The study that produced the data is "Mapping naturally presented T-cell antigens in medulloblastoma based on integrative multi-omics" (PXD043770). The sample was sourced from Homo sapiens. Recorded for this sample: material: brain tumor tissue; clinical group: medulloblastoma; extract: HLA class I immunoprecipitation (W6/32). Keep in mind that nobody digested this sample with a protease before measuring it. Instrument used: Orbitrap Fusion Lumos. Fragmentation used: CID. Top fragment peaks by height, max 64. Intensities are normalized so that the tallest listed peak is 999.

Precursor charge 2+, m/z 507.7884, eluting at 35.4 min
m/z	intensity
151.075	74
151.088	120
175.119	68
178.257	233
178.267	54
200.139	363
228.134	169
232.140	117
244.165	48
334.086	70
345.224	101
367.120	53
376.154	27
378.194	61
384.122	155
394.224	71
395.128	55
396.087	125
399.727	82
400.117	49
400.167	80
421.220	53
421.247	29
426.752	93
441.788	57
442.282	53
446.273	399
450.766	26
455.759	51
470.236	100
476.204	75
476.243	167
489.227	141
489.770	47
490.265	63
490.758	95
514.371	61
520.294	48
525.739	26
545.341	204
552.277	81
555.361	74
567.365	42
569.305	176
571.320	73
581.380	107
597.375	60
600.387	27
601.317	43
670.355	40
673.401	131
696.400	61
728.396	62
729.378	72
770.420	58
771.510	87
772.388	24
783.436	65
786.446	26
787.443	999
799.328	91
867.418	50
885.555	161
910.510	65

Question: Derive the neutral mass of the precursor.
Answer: It is 1013.562 Da, since (m/z − 1.00728) × 2 gives that value.

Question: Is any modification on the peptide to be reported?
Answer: None to report.

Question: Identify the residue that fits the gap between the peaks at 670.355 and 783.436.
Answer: Taking the difference yields 113.081, in agreement with leucine or isoleucine (L/I), residue mass 113.084.

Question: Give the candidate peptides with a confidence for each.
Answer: NINQVTLGR
Est. probability: 0.99
Other possibilities: none

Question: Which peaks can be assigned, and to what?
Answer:
y1: 175.12
a2: 200.14
b2: 228.13
y2: 232.14
y3: 345.22
y7++: 394.22
y4: 446.27
y8++: 450.77
b4: 470.24
y5: 545.34
b5-NH3: 552.28
b5: 569.31
b6: 670.36
y6: 673.40
y7-NH3: 770.42
b7: 783.44
y7: 787.44

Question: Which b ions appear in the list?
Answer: b2, b4, b5, b6 and b7.

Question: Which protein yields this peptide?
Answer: Nuclear factor 1 X-type (NFIX, Q14938), residues 255 to 263.